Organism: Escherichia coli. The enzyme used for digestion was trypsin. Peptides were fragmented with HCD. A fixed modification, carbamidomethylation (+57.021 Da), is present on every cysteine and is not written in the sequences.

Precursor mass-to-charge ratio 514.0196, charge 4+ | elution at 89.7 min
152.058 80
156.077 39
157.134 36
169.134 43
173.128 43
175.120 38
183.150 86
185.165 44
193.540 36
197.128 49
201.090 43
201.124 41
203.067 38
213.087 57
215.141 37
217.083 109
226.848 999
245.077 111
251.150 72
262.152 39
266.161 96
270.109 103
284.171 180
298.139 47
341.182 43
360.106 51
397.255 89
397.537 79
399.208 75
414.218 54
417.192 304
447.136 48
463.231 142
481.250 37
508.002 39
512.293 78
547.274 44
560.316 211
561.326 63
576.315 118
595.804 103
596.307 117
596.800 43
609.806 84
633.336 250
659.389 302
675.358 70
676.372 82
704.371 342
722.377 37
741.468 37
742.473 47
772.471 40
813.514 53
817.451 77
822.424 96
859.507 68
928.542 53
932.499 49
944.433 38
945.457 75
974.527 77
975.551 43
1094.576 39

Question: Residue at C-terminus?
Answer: Lysine, symbol K.

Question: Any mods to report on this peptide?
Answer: Nope.

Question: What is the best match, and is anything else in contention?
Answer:
1. ETIHLGALDEDSIVYIHK - high, 99%

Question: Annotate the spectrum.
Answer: 284.171: y2; 397.255: y3; 560.316: y4; 659.389: y5; 772.471: y6; 859.507: y7; 974.527: y8; 609.806: y10²⁺; 722.377: b7; 266.161: y2-H2O; 213.087: b2-H2O; 463.231: b4-H2O; 576.315: b5-H2O; 633.336: b6-H2O; 704.371: b7-H2O; 817.451: b8-H2O; 932.499: b9-H2O; 447.136: int(DEDS)